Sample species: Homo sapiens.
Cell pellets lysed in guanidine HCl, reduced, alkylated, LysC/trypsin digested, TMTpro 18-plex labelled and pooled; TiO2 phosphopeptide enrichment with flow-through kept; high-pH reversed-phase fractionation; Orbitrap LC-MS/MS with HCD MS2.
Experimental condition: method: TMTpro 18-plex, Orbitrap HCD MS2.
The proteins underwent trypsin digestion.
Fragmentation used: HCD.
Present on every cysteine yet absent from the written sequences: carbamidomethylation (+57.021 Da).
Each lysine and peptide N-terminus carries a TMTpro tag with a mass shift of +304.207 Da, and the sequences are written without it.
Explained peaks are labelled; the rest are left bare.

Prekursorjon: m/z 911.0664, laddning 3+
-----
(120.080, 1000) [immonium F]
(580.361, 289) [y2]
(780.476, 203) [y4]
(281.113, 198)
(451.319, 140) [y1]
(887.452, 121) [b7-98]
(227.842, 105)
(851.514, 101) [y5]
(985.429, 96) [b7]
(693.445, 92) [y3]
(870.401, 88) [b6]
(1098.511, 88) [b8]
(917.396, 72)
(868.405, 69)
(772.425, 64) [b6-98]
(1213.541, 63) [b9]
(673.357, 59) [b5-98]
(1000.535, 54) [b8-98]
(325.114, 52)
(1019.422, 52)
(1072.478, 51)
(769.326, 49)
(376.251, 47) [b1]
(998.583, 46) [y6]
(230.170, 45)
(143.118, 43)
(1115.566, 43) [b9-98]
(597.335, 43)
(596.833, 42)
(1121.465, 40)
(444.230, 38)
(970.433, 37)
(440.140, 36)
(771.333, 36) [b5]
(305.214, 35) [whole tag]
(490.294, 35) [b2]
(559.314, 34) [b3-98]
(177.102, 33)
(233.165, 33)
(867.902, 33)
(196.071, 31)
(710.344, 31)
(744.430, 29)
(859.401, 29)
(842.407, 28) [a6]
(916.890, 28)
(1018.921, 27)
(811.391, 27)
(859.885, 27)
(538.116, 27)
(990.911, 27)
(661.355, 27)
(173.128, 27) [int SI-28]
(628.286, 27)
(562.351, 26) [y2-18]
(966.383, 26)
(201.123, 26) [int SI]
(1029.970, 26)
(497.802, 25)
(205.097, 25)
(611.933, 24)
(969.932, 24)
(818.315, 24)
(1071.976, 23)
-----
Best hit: ANS(+79.97)GGVDLDS(+79.97)S(+79.97)GEFASIEK [almost certain, 98%]
Calculated monoisotopic mass: 2730.1725 Da
Error: +1.8 ppm
Matched intensity: 64%
Cleavages seen: 13 of 18
Observed mass: 2730.177 Da